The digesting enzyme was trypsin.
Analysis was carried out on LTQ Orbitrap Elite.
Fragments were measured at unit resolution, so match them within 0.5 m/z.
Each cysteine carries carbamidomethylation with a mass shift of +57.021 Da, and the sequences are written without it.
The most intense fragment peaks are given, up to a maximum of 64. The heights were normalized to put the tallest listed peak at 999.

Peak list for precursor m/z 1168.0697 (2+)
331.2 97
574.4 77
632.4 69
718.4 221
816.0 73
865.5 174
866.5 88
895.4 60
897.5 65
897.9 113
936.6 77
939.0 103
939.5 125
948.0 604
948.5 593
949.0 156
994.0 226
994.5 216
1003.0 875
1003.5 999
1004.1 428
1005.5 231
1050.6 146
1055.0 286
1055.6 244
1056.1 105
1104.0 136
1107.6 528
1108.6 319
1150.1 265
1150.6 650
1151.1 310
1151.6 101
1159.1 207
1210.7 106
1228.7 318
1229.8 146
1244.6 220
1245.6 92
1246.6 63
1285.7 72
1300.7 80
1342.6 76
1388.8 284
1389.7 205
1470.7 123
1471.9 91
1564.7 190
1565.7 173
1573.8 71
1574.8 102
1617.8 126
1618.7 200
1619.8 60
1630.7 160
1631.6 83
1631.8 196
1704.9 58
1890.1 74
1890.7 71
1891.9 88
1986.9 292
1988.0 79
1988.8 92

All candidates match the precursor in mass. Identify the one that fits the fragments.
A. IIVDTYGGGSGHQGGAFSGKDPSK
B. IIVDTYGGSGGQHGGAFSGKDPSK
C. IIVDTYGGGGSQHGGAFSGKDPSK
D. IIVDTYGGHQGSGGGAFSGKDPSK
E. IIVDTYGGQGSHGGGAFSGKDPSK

(E)

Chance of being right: 99%
Annotation:
mz,ion
331.2,y(3)
574.4,y(5)
718.4,y(7)
865.5,y(8)
936.6,y(9)
1050.6,y(11)
1107.6,y(12)
1244.6,y(13)
1388.8,y(15)
1573.8,y(17)
1630.7,y(18)
816.0,y(18)²⁺
897.5,y(19)²⁺
948.0,y(20)²⁺
1005.5,y(21)²⁺
1055.0,y(22)²⁺
1228.7,b(12)
1285.7,b(13)
1342.6,b(14)
1470.7,b(16)
1617.8,b(17)
1704.9,b(18)
1890.1,b(20)
1003.0,b(21)²⁺
939.0,y(20)-H2O²⁺
1210.7,b(12)-H2O
1159.1,p-H2O²⁺
866.5,y(8) 13C
1108.6,y(12) 13C
1229.8,b(12) 13C
1245.6,y(13) 13C
1389.7,y(15) 13C
1471.9,b(16) 13C
1631.6,y(18) 13C